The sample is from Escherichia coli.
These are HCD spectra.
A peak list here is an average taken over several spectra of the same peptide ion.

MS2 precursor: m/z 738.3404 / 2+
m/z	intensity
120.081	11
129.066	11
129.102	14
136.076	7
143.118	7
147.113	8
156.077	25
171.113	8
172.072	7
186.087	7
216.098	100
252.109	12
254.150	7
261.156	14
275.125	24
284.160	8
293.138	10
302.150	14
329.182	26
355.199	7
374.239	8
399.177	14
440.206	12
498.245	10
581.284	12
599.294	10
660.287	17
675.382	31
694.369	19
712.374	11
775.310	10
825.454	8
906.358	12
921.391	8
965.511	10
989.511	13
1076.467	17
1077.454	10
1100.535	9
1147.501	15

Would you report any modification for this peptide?
Nope.

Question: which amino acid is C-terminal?
H = histidine.

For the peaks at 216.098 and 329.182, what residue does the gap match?
Observed difference: 113.084. Matching residue: leucine or isoleucine (L/I). Residue mass: 113.084.

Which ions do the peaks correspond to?
156.077  y1
293.138  y2
440.206  y3
660.287  y5
775.310  y6
906.358  y7
1076.467  y9
1147.501  y10
216.098  b2
329.182  b3
275.125  y2-H2O
129.066  internal AG
143.118  internal GL-CO
171.113  internal GL
302.150  internal GLM
120.081  imm F
136.076  imm Y
1077.454  y9 iso1

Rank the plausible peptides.
1) TNLAGLMDGYFHH - 99%

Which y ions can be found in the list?
y1, y2, y3, y5, y6, y7, y9 and y10.

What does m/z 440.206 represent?
Ion y3 is the peak at m/z 440.206: the last 3 residues (FHH), charge 1+.